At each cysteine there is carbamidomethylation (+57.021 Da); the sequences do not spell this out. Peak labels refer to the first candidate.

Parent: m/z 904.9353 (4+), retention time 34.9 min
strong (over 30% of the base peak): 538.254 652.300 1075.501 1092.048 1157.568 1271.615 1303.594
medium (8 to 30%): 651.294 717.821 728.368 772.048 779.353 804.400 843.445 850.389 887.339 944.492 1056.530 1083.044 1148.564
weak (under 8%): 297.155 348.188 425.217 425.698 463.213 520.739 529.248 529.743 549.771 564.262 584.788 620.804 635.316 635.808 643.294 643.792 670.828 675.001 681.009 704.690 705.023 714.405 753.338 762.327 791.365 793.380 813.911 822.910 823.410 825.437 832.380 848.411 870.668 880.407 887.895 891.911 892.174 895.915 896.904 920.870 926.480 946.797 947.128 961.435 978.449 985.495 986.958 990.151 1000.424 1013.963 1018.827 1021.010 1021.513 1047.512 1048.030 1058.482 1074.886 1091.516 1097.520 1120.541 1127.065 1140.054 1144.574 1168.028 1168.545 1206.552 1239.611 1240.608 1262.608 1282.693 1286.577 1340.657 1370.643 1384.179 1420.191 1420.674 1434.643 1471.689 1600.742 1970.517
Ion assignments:
m/z 297.16: int. PQA
m/z 348.19: y3
m/z 425.22: int. PQAQ
m/z 425.70: y8(2+)
m/z 463.21: y4
m/z 529.25: y10-H2O(2+)
m/z 529.74: y10-NH3(2+)
m/z 538.25: y10(2+)
m/z 564.26: y5
m/z 643.29: y12-H2O(2+)
m/z 643.79: y12-NH3(2+)
m/z 651.29: y6
m/z 652.30: y12(2+)
m/z 717.82: y13(2+)
m/z 753.34: y14(2+)
m/z 762.33: y7-NH3
m/z 779.35: y7
m/z 813.91: b14-H2O(2+)
m/z 822.91: b14(2+)
m/z 823.41: b14(2+) 13C
m/z 825.44: b7-H2O
m/z 832.38: y8-H2O
m/z 843.45: b7
m/z 850.39: y8
m/z 926.48: b8-H2O
m/z 944.49: b8
m/z 978.45: y9
m/z 985.50: b17(2+)
m/z 986.96: y19(2+)
m/z 1021.01: b18(2+)
m/z 1021.51: b18(2+) 13C
m/z 1056.53: b19(2+)
m/z 1058.48: y10-NH3
m/z 1075.50: y10
m/z 1083.04: b20-H2O(2+)
m/z 1092.05: b20(2+)
m/z 1148.56: b21-H2O(2+)
m/z 1157.57: b21(2+)
m/z 1168.03: y22(2+)
m/z 1206.55: y11
m/z 1262.61: b23-H2O(2+)
m/z 1271.62: b23(2+)
m/z 1282.69: b11
m/z 1286.58: y12-NH3
m/z 1303.59: y12
m/z 1384.18: b25(2+)
m/z 1434.64: y13
Plausible peptides:
#1 EKETEIITPQISQM(ox)PVEAAAMPMPQAQSTDSNK (confidence 99%)
Formula: C151H250N40O56S3
Monoisotopic mass: 3615.7107 Da
Mass error: +0.4 ppm
Share of listed intensity explained: 79%
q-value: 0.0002
Protein: Biotin carboxyl carrier protein of acetyl-CoA carboxylase (accB, A0A0H3JRK8)
Protein's organism: Staphylococcus aureus
Order taken from the database: E1-I7, P9-I11, S12-M14, P15-E17, S31-K33

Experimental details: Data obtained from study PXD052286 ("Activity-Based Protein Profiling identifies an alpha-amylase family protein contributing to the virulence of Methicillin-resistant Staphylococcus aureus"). organism=Staphylococcus aureus. Recorded for this sample: strain: USA300 JE2; material: cells; medium: tryptic soy agar with 100 mM MgCl2; time: 24 h growth; extract: streptavidin enrichment of probe-labelled proteins. The peptides result from digestion with trypsin. Instrument: LTQ Orbitrap; fragmentation: CID.